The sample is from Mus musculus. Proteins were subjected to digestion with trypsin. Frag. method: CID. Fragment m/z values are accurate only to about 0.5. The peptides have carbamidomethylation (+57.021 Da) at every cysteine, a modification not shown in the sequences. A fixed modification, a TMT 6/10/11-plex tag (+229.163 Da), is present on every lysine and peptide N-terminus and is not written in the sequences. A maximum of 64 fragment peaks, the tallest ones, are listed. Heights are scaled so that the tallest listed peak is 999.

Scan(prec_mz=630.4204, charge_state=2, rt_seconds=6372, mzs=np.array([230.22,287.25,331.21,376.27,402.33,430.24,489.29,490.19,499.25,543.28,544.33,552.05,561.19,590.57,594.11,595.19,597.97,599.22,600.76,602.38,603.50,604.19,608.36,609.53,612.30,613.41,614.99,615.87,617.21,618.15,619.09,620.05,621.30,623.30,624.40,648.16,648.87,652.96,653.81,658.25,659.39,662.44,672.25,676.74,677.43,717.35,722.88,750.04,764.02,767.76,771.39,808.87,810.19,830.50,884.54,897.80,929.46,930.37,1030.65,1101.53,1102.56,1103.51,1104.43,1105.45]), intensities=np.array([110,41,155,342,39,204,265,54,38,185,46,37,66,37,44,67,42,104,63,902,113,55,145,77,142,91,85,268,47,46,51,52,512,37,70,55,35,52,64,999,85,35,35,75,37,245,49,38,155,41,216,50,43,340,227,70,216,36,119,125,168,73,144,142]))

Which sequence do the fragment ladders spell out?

The precursor at m/z 630.4204 with charge 2+ has a neutral mass of 1258.826 Da.

Reading from the C-terminal end, the y series starts at water plus a proton (19.018):
y1 376.27: +357.25 = K(+229.16)
y2 489.29: +113.02 = L/I
y3 602.38: +113.09 = L/I
y4 717.35: +114.97 = D
y5 830.50: +113.15 = L/I
y6 929.46: +98.96 = V
Subtract the last y ion from the whole peptide (MH+): 330.37 = T with the terminal +229.16

b series, N-terminal end first, starting from the mass of a proton (1.007):
b1 331.21: +330.20 = T with the terminal +229.16
b2 430.24: +99.03 = V
b3 543.28: +113.04 = L/I
b4 658.25: +114.97 = D
b5 771.39: +113.14 = L/I
b6 884.54: +113.15 = L/I
Last b ion to MH+ minus water: 357.28 = K(+229.16)

Calculated mass 1258.827 Da; matched peptide TVLDILK. The mass differences alone cannot distinguish L from I.

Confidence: 0.98
Annotated peaks: [(376.27, "y1"), (489.29, "y2"), (602.38, "y3"), (717.35, "y4"), (830.50, "y5"), (929.46, "y6"), (331.21, "b1"), (430.24, "b2"), (543.28, "b3"), (658.25, "b4"), (771.39, "b5"), (884.54, "b6"), (402.33, "a2"), (621.30, "prec-H2O++"), (490.19, "y2 isotope"), (544.33, "b3 isotope"), (603.50, "y3 isotope"), (659.39, "b4 isotope"), (930.37, "y6 isotope")]